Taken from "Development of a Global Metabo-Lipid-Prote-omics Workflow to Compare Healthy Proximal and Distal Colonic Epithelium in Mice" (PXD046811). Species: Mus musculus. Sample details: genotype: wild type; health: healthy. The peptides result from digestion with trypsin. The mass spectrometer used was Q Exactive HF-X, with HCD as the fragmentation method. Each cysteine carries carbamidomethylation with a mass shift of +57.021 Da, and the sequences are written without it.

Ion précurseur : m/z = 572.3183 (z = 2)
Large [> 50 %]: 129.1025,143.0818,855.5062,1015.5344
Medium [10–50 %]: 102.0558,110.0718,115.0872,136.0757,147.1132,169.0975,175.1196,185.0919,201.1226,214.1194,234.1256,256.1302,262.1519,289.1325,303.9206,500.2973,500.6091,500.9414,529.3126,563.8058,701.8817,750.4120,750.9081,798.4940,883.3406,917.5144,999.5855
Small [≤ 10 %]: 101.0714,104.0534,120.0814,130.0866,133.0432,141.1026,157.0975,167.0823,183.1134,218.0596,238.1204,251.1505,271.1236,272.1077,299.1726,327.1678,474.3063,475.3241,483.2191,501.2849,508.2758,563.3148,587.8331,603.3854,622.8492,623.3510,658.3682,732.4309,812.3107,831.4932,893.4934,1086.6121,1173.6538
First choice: KCGPNILVSR 99%
PTMs: only the fixed ones
Formula: C48H86N16O14S
Share of listed intensity explained: 26%
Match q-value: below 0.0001
Protein match: Elongation factor-like GTPase 1 (Efl1, Q8C0D5)
Location: 830-839
Organism: Mus musculus
Neutral mass: 1142.622 Da
Order not shown by the fragments: P4-I6, L7-V8
Marked peaks: y1 175.1196; y2 262.1519; y4 474.3063; y7 798.4940; y8 855.5062; y9 1015.5344; y9++ 508.2758; b2 289.1325; b2-H2O 271.1236; b2-NH3 272.1077; prec-H2O++ 563.3148; prec-NH3++ 563.8058; immonium C(cam) 133.0432